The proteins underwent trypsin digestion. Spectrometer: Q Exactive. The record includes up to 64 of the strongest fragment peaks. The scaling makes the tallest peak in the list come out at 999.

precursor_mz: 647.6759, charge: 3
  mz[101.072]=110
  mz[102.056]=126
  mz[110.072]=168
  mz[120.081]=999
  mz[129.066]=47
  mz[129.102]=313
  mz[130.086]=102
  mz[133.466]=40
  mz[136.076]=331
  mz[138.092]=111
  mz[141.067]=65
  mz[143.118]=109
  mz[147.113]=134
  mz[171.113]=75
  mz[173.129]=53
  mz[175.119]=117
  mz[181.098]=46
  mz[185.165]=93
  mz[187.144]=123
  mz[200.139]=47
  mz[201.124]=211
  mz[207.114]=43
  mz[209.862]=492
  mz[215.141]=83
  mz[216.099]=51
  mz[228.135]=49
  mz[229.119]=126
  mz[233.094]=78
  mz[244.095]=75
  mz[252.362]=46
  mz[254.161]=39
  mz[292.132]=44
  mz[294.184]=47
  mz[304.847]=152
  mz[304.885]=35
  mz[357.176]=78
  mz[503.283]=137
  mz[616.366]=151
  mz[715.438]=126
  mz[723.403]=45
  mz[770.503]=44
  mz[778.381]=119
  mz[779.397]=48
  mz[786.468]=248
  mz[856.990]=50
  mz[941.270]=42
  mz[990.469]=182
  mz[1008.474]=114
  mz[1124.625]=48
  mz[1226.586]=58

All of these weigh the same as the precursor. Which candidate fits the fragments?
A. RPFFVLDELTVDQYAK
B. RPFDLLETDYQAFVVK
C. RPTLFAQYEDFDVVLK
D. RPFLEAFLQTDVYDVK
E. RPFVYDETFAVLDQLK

Selected: E, RPFVYDETFAVLDQLK.

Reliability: very high
Annotated peaks: 120.08 [imm F], 136.08 [imm Y], 129.10 [y1-H2O], 786.47 [y7], 201.12 [int. LD-CO], 990.47 [b8-H2O], 616.37 [y5], 503.28 [y4], 147.11 [y1], 229.12 [int. LD], 715.44 [y6], 102.06 [imm E], 778.38 [b6], 1008.47 [b8], 101.07 [imm Q], 143.12 [int. AV-CO], 130.09 [y1-NH3], 357.18 [int. LDQ], 244.10 [int. DQ], 171.11 [int. AV], 1226.59 [b10], 216.10 [int. DQ-CO], 254.16 [b2]